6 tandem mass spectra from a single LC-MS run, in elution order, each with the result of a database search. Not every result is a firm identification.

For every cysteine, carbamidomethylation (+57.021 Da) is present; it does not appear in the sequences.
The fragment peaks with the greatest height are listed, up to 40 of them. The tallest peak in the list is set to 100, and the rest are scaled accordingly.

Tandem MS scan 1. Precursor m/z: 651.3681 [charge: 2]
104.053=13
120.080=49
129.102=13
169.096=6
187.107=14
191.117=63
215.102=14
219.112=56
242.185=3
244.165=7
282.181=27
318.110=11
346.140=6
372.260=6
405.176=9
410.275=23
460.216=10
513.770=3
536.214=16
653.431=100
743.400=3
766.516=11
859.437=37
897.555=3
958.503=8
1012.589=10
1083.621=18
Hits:
1. AFADMIPAIKPK	confident, 99%
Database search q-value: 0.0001
Taxon: Pseudomonas putida
Interpreted peaks: 104.05 (immonium M), 120.08 (immonium F), 129.10 (y1-H2O), 169.10 (PA internal), 191.12 (a2), 219.11 (b2), 242.19 (IK internal), 244.17 (y2), 282.18 (IPA internal), 318.11 (ADM internal), 372.26 (y3), 405.18 (b4), 410.28 (PAIK internal), 536.21 (b5), 653.43 (y6), 766.52 (y7), 897.56 (y8), 1012.59 (y9), 1083.62 (y10)

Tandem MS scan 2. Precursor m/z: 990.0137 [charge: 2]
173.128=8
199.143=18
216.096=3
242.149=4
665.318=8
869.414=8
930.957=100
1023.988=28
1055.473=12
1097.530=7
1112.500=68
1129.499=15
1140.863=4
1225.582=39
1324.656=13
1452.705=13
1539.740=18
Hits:
1. VVIQSGAVIGGEGFGFANEK	leaning, 80%
2. VVIQSGAVLGGEGFGFANEK	doubtful, 10%
These differ only by I and L, which have the same mass.
Interpreted peaks (top candidate): 199.14 (b2), 216.10 (QS internal), 242.15 (IQ internal), 665.32 (y6), 869.41 (y8), 1055.47 (y10), 1112.50 (y11), 1225.58 (y12), 1324.66 (y13), 1452.71 (y15), 1539.74 (y16)

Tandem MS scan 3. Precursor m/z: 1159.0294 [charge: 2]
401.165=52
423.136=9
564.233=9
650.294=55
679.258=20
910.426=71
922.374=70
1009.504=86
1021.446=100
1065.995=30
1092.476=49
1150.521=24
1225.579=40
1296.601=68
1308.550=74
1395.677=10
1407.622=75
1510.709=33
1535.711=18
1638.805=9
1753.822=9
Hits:
1. ADVDYDKDVATDVKFDCVEL	confident, 99%
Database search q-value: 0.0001
Taxon: Pseudomonas putida
Interpreted peaks: 401.17 (b4), 564.23 (b5), 679.26 (b6), 910.43 (y7), 922.37 (b8), 1009.50 (y8), 1021.45 (b9), 1066.00 (y18++), 1092.48 (b10), 1150.52 (precursor-NH3++), 1225.58 (y10), 1296.60 (y11), 1308.55 (b12), 1395.68 (y12), 1407.62 (b13), 1510.71 (y13), 1535.71 (b14), 1638.81 (y14), 1753.82 (y15)

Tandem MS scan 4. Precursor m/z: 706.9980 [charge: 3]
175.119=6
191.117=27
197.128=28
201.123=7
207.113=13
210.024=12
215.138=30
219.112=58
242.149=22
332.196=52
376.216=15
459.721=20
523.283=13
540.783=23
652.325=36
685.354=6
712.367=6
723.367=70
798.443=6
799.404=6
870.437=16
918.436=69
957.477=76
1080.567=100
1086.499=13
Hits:
1. AFLLQGGDCAESFAEFSAAK	fairly confident, 90%
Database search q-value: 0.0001
Taxon: Pseudomonas putida
Interpreted peaks: 191.12 (a2), 201.12 (y2-NH3), 219.11 (b2), 242.15 (LQ internal), 332.20 (b3), 376.22 (y4), 523.28 (y5), 652.33 (y6), 723.37 (y7), 870.44 (y8), 957.48 (y9), 1086.50 (y10)

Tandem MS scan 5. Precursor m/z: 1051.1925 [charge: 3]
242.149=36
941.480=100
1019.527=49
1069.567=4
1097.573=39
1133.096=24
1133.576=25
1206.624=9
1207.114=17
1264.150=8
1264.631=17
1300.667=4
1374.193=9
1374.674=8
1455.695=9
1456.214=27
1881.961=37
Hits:
1. LQYGYDFAGVGVPGLSTSLSYSRGEADLTK	fairly confident, 90%
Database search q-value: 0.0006
Taxon: Pseudomonas putida
Interpreted peaks: 242.15 (b2), 941.48 (y18++), 1019.53 (y20++), 1097.57 (y22++), 1133.10 (y23++), 1206.62 (y24++), 1264.15 (y25++), 1374.19 (y27++), 1455.70 (y28++), 1881.96 (y18)

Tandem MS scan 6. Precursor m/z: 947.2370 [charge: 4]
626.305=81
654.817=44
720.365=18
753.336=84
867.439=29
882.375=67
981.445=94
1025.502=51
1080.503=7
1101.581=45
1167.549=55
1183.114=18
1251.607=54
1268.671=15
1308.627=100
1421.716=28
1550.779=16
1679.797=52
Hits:
1. LFREIMSSCLALEEPLKIAYLGPEGTFTQAAAMK	fairly confident, 90%
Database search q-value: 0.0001
Taxon: Pseudomonas putida
Interpreted peaks: 626.31 (y12++), 654.82 (b11++), 720.37 (y7), 867.44 (y8), 1025.50 (y10), 1101.58 (b19++), 1183.11 (b20++), 1251.61 (y12), 1308.63 (b11), 1421.72 (b12), 1550.78 (b13), 1679.80 (b14)

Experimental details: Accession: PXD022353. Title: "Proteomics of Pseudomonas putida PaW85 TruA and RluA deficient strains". The origin of the sample is Pseudomonas putida KT2440. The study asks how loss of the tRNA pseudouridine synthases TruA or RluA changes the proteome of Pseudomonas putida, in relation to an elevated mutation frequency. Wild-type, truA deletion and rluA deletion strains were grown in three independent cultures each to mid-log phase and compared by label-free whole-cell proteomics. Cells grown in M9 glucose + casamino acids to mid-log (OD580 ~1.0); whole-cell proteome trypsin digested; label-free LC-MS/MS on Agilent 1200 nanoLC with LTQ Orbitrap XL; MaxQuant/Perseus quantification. Sample conditions: strain: PaW85 (KT2440 isogenic); material: whole cells; genotype: truA deletion; medium: M9 glucose + casamino acids; time: mid-log phase. For digestion, trypsin was used. The measurements were made on LTQ Orbitrap XL.